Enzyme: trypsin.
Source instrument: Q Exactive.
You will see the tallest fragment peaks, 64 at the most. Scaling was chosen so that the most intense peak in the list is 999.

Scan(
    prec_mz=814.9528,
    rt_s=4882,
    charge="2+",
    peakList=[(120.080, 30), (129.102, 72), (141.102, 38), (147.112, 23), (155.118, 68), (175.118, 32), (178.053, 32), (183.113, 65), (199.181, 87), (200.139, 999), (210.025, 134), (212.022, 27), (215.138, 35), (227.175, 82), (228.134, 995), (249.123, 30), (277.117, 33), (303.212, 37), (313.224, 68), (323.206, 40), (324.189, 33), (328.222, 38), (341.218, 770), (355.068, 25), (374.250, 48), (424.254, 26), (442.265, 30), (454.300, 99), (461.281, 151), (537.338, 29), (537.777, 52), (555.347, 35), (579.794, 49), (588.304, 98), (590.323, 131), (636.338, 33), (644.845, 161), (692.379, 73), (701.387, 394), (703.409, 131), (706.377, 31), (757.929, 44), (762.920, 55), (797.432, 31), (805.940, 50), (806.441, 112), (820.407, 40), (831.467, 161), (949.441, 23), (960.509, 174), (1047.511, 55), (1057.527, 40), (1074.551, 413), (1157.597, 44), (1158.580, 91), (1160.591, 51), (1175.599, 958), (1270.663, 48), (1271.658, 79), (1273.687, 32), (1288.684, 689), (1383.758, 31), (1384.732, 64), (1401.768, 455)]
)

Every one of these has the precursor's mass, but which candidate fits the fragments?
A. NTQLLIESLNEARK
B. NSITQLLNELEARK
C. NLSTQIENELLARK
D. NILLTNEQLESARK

(D)
Tally of matched b and y ions: 4 for A, 4 for B, 7 for C and 21 for D.

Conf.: very high, 99%
Peak labels:
a2	200.139
b2	228.134
y10	1175.599
b3	341.218
y11	1288.684
y12	1401.768
y9	1074.551
y12^2	701.387
y8	960.509
y7	831.467
y11^2	644.845
y4	461.281
y5	590.323
y6	703.409
prec-17^2	806.441
b4	454.300
y10^2	588.304
y10-17	1158.580
internal IL-28	199.181
internal IL	227.175
y11-17	1271.658
y12-18^2	692.379
y1-18	129.102
a3	313.224
y12-17	1384.732
y9^2	537.777
prec-18^2	805.940
y10-17^2	579.794
y3	374.250
y11-18	1270.663
y10-18	1157.597
y13^2	757.929
y9-17	1057.527
b3-18	323.206
internal LLT	328.222
y2	303.212
b5	555.347
internal LT	215.138
b3-17	324.189
y11-17^2	636.338
y12-18	1383.758
internal LLTN	442.265
b5-18	537.338
y1	147.112